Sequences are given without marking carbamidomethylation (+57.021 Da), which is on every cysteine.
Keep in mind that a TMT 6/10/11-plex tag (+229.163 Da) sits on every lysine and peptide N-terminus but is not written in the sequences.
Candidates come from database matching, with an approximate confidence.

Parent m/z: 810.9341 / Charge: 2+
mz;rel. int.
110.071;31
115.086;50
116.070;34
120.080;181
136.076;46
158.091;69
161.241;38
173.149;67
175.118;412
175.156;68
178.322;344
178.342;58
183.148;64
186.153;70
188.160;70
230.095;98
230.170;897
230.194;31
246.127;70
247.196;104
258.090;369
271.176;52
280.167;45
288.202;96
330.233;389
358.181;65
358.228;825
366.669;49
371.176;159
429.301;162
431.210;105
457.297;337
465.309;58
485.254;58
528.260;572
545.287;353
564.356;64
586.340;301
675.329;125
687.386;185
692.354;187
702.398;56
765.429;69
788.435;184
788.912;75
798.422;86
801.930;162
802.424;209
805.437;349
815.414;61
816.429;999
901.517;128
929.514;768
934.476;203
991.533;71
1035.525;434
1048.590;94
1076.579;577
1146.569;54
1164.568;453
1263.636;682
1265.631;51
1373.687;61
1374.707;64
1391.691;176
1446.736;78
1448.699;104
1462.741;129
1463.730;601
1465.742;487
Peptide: QVETELFPCLR, 0.99
Molecular formula: C69[13C]4H118N17[15N]O21S; Share of listed intensity explained: 76%; Stretches of unproven order: P8-C9
Fragment matches: 120.080 (immonium F), 158.091 (y1-NH3), 175.118 (y1), 230.095 (int. PC-CO), 230.170 (tag ion), 258.090 (int. PC), 271.176 (y2-NH3), 288.202 (y2), 330.233 (a1), 358.228 (b1), 371.176 (int. PCL), 429.301 (a2), 431.210 (y3-NH3), 457.297 (b2), 528.260 (y4-NH3), 545.287 (y4), 586.340 (b3), 675.329 (y5-NH3), 687.386 (b4), 692.354 (y5), 788.435 (a5), 798.422 (b5-H2O), 801.930 (p-H2O²⁺), 802.424 (p-NH3²⁺), 805.437 (y6), 816.429 (b5), 901.517 (a6), 929.514 (b6), 934.476 (y7), 1035.525 (y8), 1048.590 (a7), 1076.579 (b7), 1146.569 (y9-H2O), 1164.568 (y9), 1263.636 (y10), 1446.736 (b10)

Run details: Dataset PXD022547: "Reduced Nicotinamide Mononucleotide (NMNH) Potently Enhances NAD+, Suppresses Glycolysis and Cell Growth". The biological material was derived from Homo sapiens. Sample details: material: cultured cells. Protein cleavage by trypsin. Acquired on Orbitrap Fusion Lumos with HCD.